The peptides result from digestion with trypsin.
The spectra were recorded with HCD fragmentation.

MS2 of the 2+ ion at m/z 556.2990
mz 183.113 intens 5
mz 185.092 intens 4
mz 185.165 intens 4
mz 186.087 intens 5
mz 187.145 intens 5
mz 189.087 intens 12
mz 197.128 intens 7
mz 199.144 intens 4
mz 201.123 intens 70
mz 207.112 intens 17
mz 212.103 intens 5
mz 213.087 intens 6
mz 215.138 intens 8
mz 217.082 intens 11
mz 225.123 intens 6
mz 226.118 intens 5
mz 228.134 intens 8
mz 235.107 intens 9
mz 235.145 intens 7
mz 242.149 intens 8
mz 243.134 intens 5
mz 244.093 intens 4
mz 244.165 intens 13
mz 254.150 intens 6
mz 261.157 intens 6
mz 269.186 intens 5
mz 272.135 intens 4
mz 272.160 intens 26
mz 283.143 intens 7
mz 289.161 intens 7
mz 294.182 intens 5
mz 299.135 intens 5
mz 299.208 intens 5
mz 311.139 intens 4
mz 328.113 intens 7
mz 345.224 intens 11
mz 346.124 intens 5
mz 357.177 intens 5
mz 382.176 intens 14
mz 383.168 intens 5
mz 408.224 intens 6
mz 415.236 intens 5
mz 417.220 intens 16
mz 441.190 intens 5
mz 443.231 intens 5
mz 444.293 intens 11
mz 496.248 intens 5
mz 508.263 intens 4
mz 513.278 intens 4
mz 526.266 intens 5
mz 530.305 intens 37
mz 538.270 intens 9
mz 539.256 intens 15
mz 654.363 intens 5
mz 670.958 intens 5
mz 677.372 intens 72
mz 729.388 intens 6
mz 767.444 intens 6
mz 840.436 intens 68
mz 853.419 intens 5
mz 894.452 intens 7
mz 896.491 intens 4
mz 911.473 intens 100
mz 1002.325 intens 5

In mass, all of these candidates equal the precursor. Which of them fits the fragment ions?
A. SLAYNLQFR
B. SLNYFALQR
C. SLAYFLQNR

(C)
The matched b and y ions number 5 for A, 2 for B and 8 for C.

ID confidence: almost certain
Peak labels: 183.113 is b2-H2O, 201.123 is b2, 207.112 is internal-AY-CO, 235.107 is internal-AY, 242.149 is internal-LQ, 244.165 is a3, 254.150 is b3-H2O, 272.135 is y2-NH3, 272.160 is b3, 283.143 is internal-YF-CO, 289.161 is y2, 311.139 is internal-YF, 382.176 is internal-AYF, 417.220 is y3, 513.278 is y4-NH3, 530.305 is y4, 677.372 is y5, 840.436 is y6, 894.452 is y7-NH3, 911.473 is y7
Likely also present: SEELFVFNK, 2+, precursor 556.78. Ions: 217.082 is b2, 261.157 is y2, 346.124 is b3, 408.224 is y3, 654.363 is y5, 767.444 is y6, 896.491 is y7